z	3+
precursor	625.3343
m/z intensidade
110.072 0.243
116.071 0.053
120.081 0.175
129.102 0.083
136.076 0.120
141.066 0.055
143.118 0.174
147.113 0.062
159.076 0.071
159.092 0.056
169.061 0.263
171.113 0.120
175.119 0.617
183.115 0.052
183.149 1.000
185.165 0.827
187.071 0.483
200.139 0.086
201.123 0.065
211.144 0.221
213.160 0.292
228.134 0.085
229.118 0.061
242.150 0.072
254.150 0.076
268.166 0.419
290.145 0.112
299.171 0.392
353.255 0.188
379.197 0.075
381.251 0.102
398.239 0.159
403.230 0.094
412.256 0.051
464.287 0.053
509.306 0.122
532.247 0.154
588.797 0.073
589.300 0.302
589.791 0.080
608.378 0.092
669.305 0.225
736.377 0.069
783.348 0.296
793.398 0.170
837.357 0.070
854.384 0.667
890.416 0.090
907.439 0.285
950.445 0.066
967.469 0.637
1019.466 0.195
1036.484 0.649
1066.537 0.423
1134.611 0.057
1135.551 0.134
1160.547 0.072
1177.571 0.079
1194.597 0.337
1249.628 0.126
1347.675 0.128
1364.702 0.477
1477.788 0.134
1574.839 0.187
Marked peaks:
* 175.119 = y1 +R
* 290.145 = y2 +D
* 532.247 = y4 +NQ
* 669.305 = y5 +H
* 783.348 = y6 +N
* 854.384 = y7 +A
* 967.469 = y8 +I
* 1066.537 = y9 +V
* 1194.597 = y10 +Q
* 1364.702 = y12 +GI
* 1477.788 = y13 +I
* 1574.839 = y14 +P
* 187.071 = b2 +EG
* 837.357 = y7-NH3
* 950.445 = y8-NH3
* 1177.571 = y10-NH3
* 588.797 = y10-H2O(2+)
* 1347.675 = y12-NH3
* 169.061 = b2-H2O
* 379.197 = b4-H2O
* 159.076 = a2
* 143.118 = internal GL-CO
* 171.113 = internal GL
* 183.149 = internal LP-CO
* 185.165 = internal VI-CO
* 200.139 = internal QV-CO
* 211.144 = internal LP
* 213.160 = internal VI
* 228.134 = internal QV
* 242.150 = internal IQ
* 268.166 = internal GLP
* 299.171 = internal GIQ
* 381.251 = internal GLPI
* 398.239 = internal GIQV
* 412.256 = internal IGIQ
* 509.306 = internal PIGIQ
* 608.378 = internal PIGIQV
* 110.072 = imm H
Likeliest peptide: EGLPIGIQVIANHNQDR [0.99]
Mods: none | Elemental formula: C80H132N26O26 | Calculated monoisotopic mass: 1872.9806 Da | Error: +0.2 ppm | Explained intensity: 75% | Backbone bonds with an ion: 13 of 16 | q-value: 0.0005 | Precursor neutral mass: 1872.981 Da | Order taken from the database: E1-G2, G6-I7, N14-Q15

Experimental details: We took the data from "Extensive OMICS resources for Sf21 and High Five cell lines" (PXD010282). The study's record names Spodoptera frugiperda and Trichoplusia ni. Sample details: strain: Sf21; material: cells; extract: tryptic peptides, high pH reversed-phase prefractionated; method: MaxQuant Andromeda peak list, HCD FTMS. Cleavage enzyme: trypsin. Note that fragments of known charge are reported as if singly charged.